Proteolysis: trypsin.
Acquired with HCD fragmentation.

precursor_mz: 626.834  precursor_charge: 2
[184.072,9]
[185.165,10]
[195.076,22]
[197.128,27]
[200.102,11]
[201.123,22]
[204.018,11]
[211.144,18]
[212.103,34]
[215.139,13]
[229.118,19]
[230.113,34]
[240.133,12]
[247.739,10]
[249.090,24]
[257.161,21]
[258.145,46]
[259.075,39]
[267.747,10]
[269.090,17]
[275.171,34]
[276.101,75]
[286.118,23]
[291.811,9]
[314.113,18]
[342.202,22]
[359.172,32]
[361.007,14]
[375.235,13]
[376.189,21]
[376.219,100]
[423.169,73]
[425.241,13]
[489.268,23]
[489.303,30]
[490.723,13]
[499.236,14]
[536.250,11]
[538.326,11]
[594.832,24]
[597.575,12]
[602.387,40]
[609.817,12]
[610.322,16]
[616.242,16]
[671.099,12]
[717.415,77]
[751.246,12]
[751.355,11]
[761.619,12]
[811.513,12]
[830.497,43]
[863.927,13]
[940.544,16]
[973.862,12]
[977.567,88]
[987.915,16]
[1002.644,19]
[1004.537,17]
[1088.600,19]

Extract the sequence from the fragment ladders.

The precursor appears at m/z 626.834 with charge 2+; its neutral mass is 1251.653 Da.

y ladder, starting at 19.018 for water plus a proton, read from the C-terminus:
y2 275.171: +256.153 = possibly K + Q (order not shown)
y3 376.219: +101.048 = T
y4 489.303: +113.084 = L/I
y5 602.387: +113.084 = L/I
y6 717.415: +115.028 = D
y7 830.497: +113.082 = L/I
y8 977.567: +147.070 = F
From the last y ion up to MH+: 275.09 = possibly M(+15.99) + Q (order not shown)

Stepping through the b ions from the N-terminus, beginning from a proton (1.007):
b2 276.101: +275.094 = possibly M(+15.99) + Q (order not shown)
b3 423.169: +147.068 = F
b4 536.250: +113.081 = L/I

These steps get as far as {275.094}FLDLLT{256.153}, leaving the gaps open. Mass does not tell L from I, so L stands for either.

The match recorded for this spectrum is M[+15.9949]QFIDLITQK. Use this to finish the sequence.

M[+15.9949]Q weighs 275.094, for the gap of 275.094.
QK weighs 256.154, for the gap of 256.153.
Peptide mass: 1251.653 Da (calculated).

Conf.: 99%
Matched peaks: {"197.128": "internal IT-H2O", "201.123": "internal ID-CO", "212.103": "b2-CH4SO", "215.139": "internal IT", "229.118": "internal ID", "230.113": "internal TQ", "257.161": "y2-H2O", "258.145": "y2-NH3", "259.075": "b2-NH3", "275.171": "y2", "276.101": "b2", "342.202": "internal IDL", "359.172": "b3-CH4SO", "376.189": "internal FID", "376.219": "y3", "423.169": "b3", "489.268": "internal FIDL", "489.303": "y4", "536.250": "b4", "594.832": "prec-CH4SO++", "602.387": "y5", "717.415": "y6", "830.497": "y7", "977.567": "y8", "1088.600": "y9-NH3"}